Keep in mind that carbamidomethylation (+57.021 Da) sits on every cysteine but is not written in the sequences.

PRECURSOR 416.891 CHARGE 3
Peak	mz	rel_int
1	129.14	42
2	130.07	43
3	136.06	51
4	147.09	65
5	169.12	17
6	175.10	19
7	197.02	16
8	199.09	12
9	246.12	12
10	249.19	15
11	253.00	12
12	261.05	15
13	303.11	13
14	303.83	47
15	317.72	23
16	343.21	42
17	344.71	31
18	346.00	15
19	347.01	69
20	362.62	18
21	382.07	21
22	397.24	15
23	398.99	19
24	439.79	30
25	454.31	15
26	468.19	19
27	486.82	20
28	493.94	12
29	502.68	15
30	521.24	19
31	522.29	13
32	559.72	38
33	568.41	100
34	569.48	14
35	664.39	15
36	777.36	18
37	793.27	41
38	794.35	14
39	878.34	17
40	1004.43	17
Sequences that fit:
  (-17.03)-QSPAVPETLPAR (highly likely)
Mods: cyclisation to pyroglutamate on the N-terminus
Formula: C55H89N15O18
Theoretical neutral mass: 1247.6510 Da
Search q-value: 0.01
Protein: Isoform 2 of Vacuolar protein sorting-associated protein 28 homolog (VPS28, Q9UK41-2)
Measured neutral mass: 1247.651 Da
What each peak is: y1+ = 175.10, y2+ = 246.12, y3+ = 343.21, b2+ = 199.09, b7++ = 347.01, b8+ = 793.27, b8++ = 397.24, b10++ = 502.68, b8+ isotope = 794.35

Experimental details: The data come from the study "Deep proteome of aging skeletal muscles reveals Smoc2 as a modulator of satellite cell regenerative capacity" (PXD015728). The sample was obtained from Homo sapiens. Digestion: trypsin. What were the spectra measured on? Orbitrap Fusion Lumos. MS2 resolution: low (0.5 m/z tolerance).